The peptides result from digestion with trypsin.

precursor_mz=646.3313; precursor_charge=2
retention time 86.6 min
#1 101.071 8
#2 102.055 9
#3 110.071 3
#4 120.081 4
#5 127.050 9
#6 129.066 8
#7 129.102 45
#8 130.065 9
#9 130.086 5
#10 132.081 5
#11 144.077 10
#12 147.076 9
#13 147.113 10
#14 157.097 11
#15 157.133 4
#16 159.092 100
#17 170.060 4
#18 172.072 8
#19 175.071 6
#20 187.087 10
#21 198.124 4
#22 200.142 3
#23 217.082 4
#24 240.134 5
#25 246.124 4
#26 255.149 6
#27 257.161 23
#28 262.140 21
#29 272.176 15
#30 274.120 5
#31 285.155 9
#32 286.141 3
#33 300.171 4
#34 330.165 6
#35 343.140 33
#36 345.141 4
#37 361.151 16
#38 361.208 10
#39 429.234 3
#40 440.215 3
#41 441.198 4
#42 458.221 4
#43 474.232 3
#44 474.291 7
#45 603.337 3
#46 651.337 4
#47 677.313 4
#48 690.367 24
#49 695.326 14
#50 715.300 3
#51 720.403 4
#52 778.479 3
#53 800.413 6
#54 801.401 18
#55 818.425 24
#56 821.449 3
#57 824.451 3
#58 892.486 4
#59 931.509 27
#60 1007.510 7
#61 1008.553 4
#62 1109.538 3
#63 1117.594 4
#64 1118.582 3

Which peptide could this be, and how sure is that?
SSWLQSELVDK (prob. 0.99)

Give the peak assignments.
159.092 -> imm(W) | 129.102 -> y1-H2O | 343.140 -> b3-H2O | 931.509 -> y8 | 818.425 -> y7 | 690.367 -> y6 | 262.140 -> y2 | 801.401 -> y7-NH3 | 361.151 -> b3 | 272.176 -> internal WL-CO | 147.113 -> y1 | 361.208 -> y3 | 102.055 -> imm(E) | 147.076 -> a2 | 101.071 -> imm(Q) | 474.291 -> y4 | 175.071 -> b2 | 330.165 -> internal SEL | 800.413 -> y7-H2O | 130.086 -> y1-NH3 | 274.120 -> internal SW | 300.171 -> internal WL | 217.082 -> internal SE | 458.221 -> internal LQSE | 246.124 -> internal SW-CO | 1117.594 -> y9 | 345.141 -> internal QSE | 603.337 -> y5 | 429.234 -> internal SELV | 474.232 -> b4

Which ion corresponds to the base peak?
The annotation at m/z 159.092 is imm(W), which stands for the immonium ion of tryptophan.

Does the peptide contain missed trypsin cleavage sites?
Missed sites: 0.

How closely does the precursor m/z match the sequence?
Referenced to the computed m/z of 646.3301, the error is +1.9 ppm.

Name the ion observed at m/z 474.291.
That peak, m/z 474.291, is y4: the last 4 residues (LVDK), charge 1+.